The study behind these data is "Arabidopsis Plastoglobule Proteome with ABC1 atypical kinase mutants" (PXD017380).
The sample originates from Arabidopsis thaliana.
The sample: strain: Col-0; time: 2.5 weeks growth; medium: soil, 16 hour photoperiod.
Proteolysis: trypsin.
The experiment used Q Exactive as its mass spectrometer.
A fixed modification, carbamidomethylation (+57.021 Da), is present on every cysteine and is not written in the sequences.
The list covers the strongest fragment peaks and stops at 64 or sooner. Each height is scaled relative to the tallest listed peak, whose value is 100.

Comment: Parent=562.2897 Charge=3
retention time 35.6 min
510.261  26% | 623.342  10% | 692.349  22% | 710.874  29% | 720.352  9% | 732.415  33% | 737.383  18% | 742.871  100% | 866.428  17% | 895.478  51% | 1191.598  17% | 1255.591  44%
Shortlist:
1. TVTKEM[Oxidation]LENLFSEK	very high, 99%
Mods: oxidation on M6
Formula: C73H121N17O26S
Theoretical neutral mass: 1683.8389 Da
Mass error: +4.9 ppm
Explained intensity: 78%
Bond coverage: 7 of 13
Measured neutral mass: 1683.847 Da
Residues whose order the peaks leave open: T1-V2, E5-L7, F11-K14
Assignments:
510.261  26% [y4] | 623.342  10% [y5] | 692.349  22% [y11 2+] | 710.874  29% [y12-CH4SO 2+] | 720.352  9% [y6-NH3] | 732.415  33% [none] | 737.383  18% [y6] | 742.871  100% [y12 2+] | 866.428  17% [y7] | 895.478  51% [none] | 1191.598  17% [y10-CH4SO] | 1255.591  44% [y10]